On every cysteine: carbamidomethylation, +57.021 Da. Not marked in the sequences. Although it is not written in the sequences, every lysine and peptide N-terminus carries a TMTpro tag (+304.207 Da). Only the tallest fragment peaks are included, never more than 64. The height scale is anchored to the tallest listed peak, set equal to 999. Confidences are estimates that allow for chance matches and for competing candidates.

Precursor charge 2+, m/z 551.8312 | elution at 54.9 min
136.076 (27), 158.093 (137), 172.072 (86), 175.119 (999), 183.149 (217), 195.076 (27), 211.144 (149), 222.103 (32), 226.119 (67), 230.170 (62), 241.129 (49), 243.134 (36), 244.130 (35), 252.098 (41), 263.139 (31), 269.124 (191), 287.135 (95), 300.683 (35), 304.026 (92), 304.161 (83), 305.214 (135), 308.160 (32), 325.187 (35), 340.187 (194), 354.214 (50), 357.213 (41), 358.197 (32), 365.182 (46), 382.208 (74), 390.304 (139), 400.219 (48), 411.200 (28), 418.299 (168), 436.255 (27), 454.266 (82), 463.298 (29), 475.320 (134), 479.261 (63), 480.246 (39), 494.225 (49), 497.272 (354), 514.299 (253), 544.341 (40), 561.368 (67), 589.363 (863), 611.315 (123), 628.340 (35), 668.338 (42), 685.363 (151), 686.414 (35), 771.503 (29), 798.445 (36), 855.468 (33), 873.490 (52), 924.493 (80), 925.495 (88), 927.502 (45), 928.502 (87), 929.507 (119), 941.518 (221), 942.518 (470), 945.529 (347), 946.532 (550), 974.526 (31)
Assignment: IGNPLER
Estimated confidence: 99%
Monoisotopic mass: 1101.6467 Da; Bonds covered: 6 of 6; Measured neutral mass: 1101.648 Da; Stretches of unproven order: none
Fragment ions: 175.119 y(1) | 589.363 b(3) | 497.272 y(4)-NH3 | 514.299 y(4) | 183.149 internal PL-CO | 340.187 internal PLE | 269.124 internal GNP | 418.299 b(1) | 685.363 y(6) | 211.144 internal PL | 390.304 a(1) | 158.093 y(1)-NH3 | 305.214 intact tag | 475.320 b(2) | 611.315 y(5)-NH3 | 287.135 y(2)-NH3 | 172.072 internal GN | 304.161 y(2) | 382.208 internal GNPL | 561.368 a(3) | 400.219 y(3)-NH3 | 668.338 y(6)-NH3 | 243.134 internal LE | 686.414 b(4) | 325.187 internal NPL | 628.340 y(5)

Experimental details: Organism of origin: Rattus norvegicus. The sample: strain: Wistar (RjHan:WI), male; material: liver; fraction: 1. Protease for the digest: trypsin. These are HCD spectra acquired on Q Exactive HF.